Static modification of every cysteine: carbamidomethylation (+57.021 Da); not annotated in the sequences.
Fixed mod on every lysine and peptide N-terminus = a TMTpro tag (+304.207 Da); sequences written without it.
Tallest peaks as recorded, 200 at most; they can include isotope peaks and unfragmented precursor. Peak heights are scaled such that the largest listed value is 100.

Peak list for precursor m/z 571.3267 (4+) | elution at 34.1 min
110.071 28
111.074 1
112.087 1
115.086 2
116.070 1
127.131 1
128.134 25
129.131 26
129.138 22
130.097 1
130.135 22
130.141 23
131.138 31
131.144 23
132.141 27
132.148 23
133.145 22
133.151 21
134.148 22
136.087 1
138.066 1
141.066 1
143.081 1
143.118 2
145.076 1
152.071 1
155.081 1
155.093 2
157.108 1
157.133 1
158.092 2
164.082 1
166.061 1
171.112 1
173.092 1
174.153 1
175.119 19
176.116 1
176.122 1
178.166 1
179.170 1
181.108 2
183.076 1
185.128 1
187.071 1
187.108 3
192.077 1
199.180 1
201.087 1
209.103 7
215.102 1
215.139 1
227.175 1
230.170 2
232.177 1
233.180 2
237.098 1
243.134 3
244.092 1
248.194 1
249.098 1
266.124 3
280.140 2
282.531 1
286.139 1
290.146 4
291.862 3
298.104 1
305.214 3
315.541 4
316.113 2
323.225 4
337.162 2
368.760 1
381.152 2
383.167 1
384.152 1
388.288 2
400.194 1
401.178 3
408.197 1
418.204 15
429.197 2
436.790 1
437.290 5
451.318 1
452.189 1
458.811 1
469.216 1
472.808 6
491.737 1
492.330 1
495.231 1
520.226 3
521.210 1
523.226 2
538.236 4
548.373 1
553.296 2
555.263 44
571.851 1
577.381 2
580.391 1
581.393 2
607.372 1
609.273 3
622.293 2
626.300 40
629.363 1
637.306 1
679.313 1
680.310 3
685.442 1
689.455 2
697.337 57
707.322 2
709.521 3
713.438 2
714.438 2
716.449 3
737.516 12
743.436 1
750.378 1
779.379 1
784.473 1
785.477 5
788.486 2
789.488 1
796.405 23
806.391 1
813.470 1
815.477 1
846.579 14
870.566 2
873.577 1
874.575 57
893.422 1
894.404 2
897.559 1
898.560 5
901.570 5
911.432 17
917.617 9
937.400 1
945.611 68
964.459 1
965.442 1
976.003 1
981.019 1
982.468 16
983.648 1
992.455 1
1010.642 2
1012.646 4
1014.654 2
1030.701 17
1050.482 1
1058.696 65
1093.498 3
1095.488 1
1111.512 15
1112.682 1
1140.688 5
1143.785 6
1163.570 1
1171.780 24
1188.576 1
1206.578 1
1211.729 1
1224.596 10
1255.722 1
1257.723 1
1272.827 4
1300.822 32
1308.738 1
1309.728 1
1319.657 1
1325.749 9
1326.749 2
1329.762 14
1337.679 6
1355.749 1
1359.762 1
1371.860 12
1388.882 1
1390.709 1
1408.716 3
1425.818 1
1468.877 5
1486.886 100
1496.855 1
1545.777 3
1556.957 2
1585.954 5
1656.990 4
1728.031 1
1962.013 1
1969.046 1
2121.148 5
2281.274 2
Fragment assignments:
- 175.119: y1
- 290.146: y2
- 418.204: y3
- 555.263: y4
- 626.300: y5
- 697.337: y6
- 796.405: y7
- 911.432: y8
- 982.468: y9
- 491.737: y9^2+
- 1111.512: y10
- 1224.596: y11
- 1337.679: y12
- 1408.716: y13
- 1545.777: y14
- 737.516: b1
- 874.575: b2
- 945.611: b3
- 1058.696: b4
- 1171.780: b5
- 1300.822: b6
- 1371.860: b7
- 1486.886: b8
- 1585.954: b9
- 1656.990: b10
- 1728.031: b11
- 157.108: y1-H2O
- 158.092: y1-NH3
- 400.194: y3-H2O
- 401.178: y3-NH3
- 538.236: y4-NH3
- 609.273: y5-NH3
- 680.310: y6-NH3
- 779.379: y7-NH3
- 893.422: y8-H2O
- 894.404: y8-NH3
- 964.459: y9-H2O
- 965.442: y9-NH3
- 1093.498: y10-H2O
- 1206.578: y11-H2O
- 1319.657: y12-H2O
- 1390.709: y13-H2O
- 1468.877: b8-H2O
- 784.473: b9-H2O^2+
- 709.521: a1
- 846.579: a2
- 917.617: a3
- 1030.701: a4
- 1143.785: a5
- 1272.827: a6
- 115.086: int(AA-CO)
- 143.081: int(AA)
- 143.118: int(VA-CO)
- 157.133: int(AL-CO)
- 171.112: int(VA)
- 173.092: int(EA-CO)
- 181.108: int(HA-CO)
- 183.076: int(EA-H2O)
- 185.128: int(AL)
- 187.071: int(AD)
- 187.108: int(DV-CO)
- 199.180: int(LL-CO)
- 201.087: int(EA)
- 209.103: int(HA)
- 215.102: int(DV)
- 215.139: int(LE-CO)
- 227.175: int(LL)
- 243.134: int(LE)
- 244.092: int(QD)
- 266.124: int(HQ)
- 280.140: int(AAH)
- 286.139: int(ADV)
- 298.104: int(EAD-H2O)
- 316.113: int(EAD)
- 337.162: int(AHQ)
- 381.152: int(HQD)
- 408.197: int(AAHQ)
- 429.197: int(LEAD)
- 452.189: int(AHQD)
- 110.071: Imm-H
- 112.087: Imm-R-NH3
- 305.214: tag ion
- 127.131: tag reporter
- 128.134: tag reporter
- 129.131: tag reporter
- 129.138: tag reporter
- 130.135: tag reporter
- 130.141: tag reporter
- 131.138: tag reporter
- 131.144: tag reporter
- 132.141: tag reporter
- 132.148: tag reporter
- 133.145: tag reporter
- 133.151: tag reporter
- 134.148: tag reporter
- 111.074: Imm-H isotope
- 176.122: y1 isotope
Call: KHALLEADVAAHQDR
Probability correct: 99%
Mods: only the fixed ones
Molecular formula: C87[13C]14H166N26[15N]4O29
Mass error: -0.5 ppm
Intensity explained: 87%
Bonds covered: 14 of 14
Neutral mass: 2281.278 Da

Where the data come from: The origin of the sample is Rattus norvegicus. Recorded for this sample: material: hippocampus; time: aged (70 weeks old at start); tmt mix: ethanol gavage and water gavage rats; fraction: 17. Proteins were proteolysed with trypsin. Source instrument: Q Exactive HF.